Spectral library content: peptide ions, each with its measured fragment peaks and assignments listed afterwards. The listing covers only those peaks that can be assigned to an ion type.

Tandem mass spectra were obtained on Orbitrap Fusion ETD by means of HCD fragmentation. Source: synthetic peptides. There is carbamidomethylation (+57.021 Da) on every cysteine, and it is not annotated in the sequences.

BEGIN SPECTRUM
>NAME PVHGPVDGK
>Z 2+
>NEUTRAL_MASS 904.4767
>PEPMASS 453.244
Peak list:
110.071 , 33.01 (imm. H)
129.102 , 20.18 (y1-H2O)
130.086 , 6.07 (y1-NH3)
147.113 , 10.44 (y1)
169.133 , 49.90 (a2)
186.123 , 7.87 (y2-H2O)
195.088 , 8.83 (int(HG))
197.128 , 15.06 (b2)
204.134 , 64.84 (y2)
237.134 , 8.27 (int(VH))
319.161 , 15.04 (y3)
334.187 , 18.51 (b3)
346.178 , 5.15 (y7-H2O(2+))
355.184 , 100.00 (y7(2+))
369.176 , 9.72 (int(GPVD))
391.208 , 10.50 (b4)
404.719 , 13.45 (y8(2+))
444.242 , 8.01 (precursor-H2O(2+))
515.282 , 18.08 (y5)
554.295 , 7.26 (y6-H2O)
572.303 , 63.77 (y6)
587.328 , 4.06 (b6)
691.351 , 9.22 (y7-H2O)
702.356 , 18.75 (b7)
709.362 , 62.26 (y7)
759.371 , 4.02 (b8)
808.430 , 8.94 (y8)
END SPECTRUM
Match probability: 0.99

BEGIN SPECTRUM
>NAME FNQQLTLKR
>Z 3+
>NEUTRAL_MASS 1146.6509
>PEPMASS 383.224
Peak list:
101.071 , 3.15 (imm. Q)
120.081 , 100.00 (imm. F)
175.119 , 14.23 (y1)
243.109 , 6.87 (int(NQ))
245.092 , 4.94 (b2-NH3)
259.176 , 4.80 (y4(2+))
262.118 , 4.10 (b2)
303.213 , 9.03 (y2)
315.718 , 2.46 (y5(2+))
370.742 , 4.33 (y6-H2O(2+))
371.236 , 8.00 (y6-NH3(2+))
416.298 , 12.49 (y3)
434.771 , 16.28 (y7-H2O(2+))
435.266 , 19.71 (y7-NH3(2+))
492.285 , 9.59 (y8-NH3(2+))
500.798 , 6.65 (y8(2+))
517.345 , 25.63 (y4)
630.429 , 21.42 (y5)
741.462 , 2.94 (y6-NH3)
758.488 , 14.15 (y6)
END SPECTRUM
Match probability: 0.99

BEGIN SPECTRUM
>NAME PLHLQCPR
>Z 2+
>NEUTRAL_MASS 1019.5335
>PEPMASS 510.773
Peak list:
110.071 , 21.00 (imm. H)
175.120 , 3.13 (y1)
183.149 , 14.07 (a2)
211.144 , 4.01 (b2)
223.155 , 5.90 (int(LH-CO))
251.150 , 13.04 (int(LH))
255.145 , 2.95 (y2-NH3)
272.171 , 3.05 (y2)
348.202 , 11.52 (b3)
397.194 , 2.07 (y6-NH3(2+))
405.705 , 100.00 (y6(2+))
432.201 , 7.06 (y3)
461.289 , 2.31 (b4)
462.246 , 16.81 (y7(2+))
501.770 , 5.67 (precursor-H2O(2+))
542.250 , 1.80 (y4-H2O)
543.235 , 2.13 (y4-NH3)
560.260 , 32.30 (y4)
673.344 , 51.95 (y5)
749.383 , 1.95 (b6)
810.403 , 34.72 (y6)
923.490 , 5.86 (y7)
END SPECTRUM
Match probability: 0.99

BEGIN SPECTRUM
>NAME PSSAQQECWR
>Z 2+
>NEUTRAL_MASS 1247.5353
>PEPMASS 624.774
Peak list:
157.097 , 45.95 (a2)
175.119 , 27.40 (y1)
185.092 , 37.33 (b2)
254.112 , 31.32 (b3-H2O)
272.123 , 19.19 (b3)
521.228 , 26.45 (y3)
615.765 , 19.63 (precursor-H2O(2+))
616.268 , 20.00 (precursor-H2O(2+) 13C)
650.271 , 50.84 (y4)
778.325 , 74.43 (y5)
906.389 , 60.02 (y6)
977.428 , 46.09 (y7)
1064.457 , 94.36 (y8)
1151.486 , 100.00 (y9)
END SPECTRUM
Match probability: 0.99